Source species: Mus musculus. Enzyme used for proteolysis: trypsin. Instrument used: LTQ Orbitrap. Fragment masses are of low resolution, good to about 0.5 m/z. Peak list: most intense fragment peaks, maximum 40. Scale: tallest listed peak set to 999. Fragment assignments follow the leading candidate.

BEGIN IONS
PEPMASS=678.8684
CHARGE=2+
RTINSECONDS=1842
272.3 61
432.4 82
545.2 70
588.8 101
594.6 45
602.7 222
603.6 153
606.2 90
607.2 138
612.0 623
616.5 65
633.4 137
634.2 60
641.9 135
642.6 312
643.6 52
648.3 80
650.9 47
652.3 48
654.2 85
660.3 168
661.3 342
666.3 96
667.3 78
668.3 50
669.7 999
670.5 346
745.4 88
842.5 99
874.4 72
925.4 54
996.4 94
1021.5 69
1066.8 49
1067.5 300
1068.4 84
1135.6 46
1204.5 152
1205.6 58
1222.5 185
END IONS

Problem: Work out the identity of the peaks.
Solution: y4 at 432.4, y5 +L at 545.2, y6 +A at 616.5, y7 +E at 745.4, y8 +E at 874.4, y9 +F at 1021.5, y10 +N at 1135.6, y11 +S at 1222.5, b8 at 925.4, b9 +A at 996.4, b10 +A at 1067.5, b11 +H at 1204.5, b11^2+ or y11-H2O^2+ at 602.7, y11^2+ or b5 at 612.0, precursor-H2O^2+ at 669.7, b10 M+1 at 1068.4

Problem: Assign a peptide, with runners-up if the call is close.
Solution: K(+6.02)SNFEEALAAHK(+6.02), confident